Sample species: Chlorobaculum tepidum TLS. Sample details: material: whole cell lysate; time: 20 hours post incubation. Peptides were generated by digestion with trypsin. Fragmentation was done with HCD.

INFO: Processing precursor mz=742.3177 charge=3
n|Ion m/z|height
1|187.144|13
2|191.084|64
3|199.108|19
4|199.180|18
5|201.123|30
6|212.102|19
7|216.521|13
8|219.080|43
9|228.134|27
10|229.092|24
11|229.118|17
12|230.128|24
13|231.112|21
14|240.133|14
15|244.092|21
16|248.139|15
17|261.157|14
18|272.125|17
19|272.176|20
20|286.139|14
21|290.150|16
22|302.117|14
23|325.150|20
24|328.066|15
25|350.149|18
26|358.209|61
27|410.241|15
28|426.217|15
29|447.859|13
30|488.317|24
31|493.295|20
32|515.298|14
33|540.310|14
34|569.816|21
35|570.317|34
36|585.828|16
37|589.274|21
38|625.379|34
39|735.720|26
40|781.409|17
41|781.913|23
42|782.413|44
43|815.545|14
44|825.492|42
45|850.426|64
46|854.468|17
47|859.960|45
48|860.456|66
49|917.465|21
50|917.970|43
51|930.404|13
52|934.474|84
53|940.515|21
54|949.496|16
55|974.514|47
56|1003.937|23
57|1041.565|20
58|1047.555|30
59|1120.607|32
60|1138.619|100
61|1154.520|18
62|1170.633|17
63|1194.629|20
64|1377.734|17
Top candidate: SMMDTVYNEFKDM[Oxidation]QMPNK
Reliability: toss-up
Also possible: SMMDTVYNEFKDMQM[Oxidation]PNK - long shot
Fragment assignments under the best match:
- 191.08: a2
- 219.08: b2
- 261.16: y2
- 358.21: y3
- 1003.94: y16(2+)
- 1154.52: y9
Probably mixed in: AAFFLGLQGEQFR, charge 2, m/z 742.39; its peaks: b3 290.15, y8 934.47, y9 1047.56, y10 1194.63